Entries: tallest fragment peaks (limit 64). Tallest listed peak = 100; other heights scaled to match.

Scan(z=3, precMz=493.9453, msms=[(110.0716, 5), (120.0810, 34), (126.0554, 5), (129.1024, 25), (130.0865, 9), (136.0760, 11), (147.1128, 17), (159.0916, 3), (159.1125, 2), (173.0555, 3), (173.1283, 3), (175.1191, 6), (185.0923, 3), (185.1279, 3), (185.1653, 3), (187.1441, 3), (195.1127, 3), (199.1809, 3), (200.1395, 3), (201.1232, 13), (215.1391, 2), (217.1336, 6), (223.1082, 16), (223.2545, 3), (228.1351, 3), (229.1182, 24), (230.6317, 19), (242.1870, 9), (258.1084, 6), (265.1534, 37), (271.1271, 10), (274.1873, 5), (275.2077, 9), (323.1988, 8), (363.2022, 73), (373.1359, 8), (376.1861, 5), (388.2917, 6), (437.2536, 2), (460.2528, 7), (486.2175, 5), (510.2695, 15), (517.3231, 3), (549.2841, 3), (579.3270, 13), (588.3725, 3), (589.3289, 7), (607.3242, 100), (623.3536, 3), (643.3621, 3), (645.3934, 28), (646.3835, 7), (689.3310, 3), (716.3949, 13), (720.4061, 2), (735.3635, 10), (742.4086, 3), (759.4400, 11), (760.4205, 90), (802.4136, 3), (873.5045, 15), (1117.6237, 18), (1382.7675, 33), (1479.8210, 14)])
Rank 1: PPPAPFIDGAELKK [almost certain, 99%]
Modifications: none | Error: +0.5 ppm | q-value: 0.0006 | Observed mass: 1478.814 Da | Termini: one end was not made by the enzyme | Order taken from the database: P3-A4, A10-E11
Annotated peaks: 120.0810 = imm F | 129.1024 = y1-H2O | 130.0865 = y1-NH3 | 147.1128 = y1 | 173.0555 = internal-DG | 195.1127 = b2 | 201.1232 = internal-ID-CO | 229.1182 = internal-ID | 242.1870 = internal-LK | 258.1084 = internal-GAE | 275.2077 = y2 | 323.1988 = y6(2+) | 363.2022 = b4 | 373.1359 = internal-DGAE | 376.1861 = internal-FID | 388.2917 = y3 | 437.2536 = y8(2+) | 460.2528 = b5 | 510.2695 = internal-PPAPF | 579.3270 = a6 | 588.3725 = y5 | 607.3242 = b6 | 623.3536 = internal-PPAPFI | 643.3621 = y12(2+) | 645.3934 = y6 | 720.4061 = b7 | 742.4086 = y7-H2O | 760.4205 = y7 | 873.5045 = y8 | 1117.6237 = y10 | 1382.7675 = y13 | 1479.8210 = prec

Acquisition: Sample: Arabidopsis thaliana. Conditions of this sample: strain: Col-0; material: root; treatment: biotin 150 µM, 1 h; extract: streptavidin pull-down of biotinylated proteins. The digesting enzyme was trypsin. Source instrument: Q Exactive HF. Charge deconvolution was applied to those fragments whose charge was readable.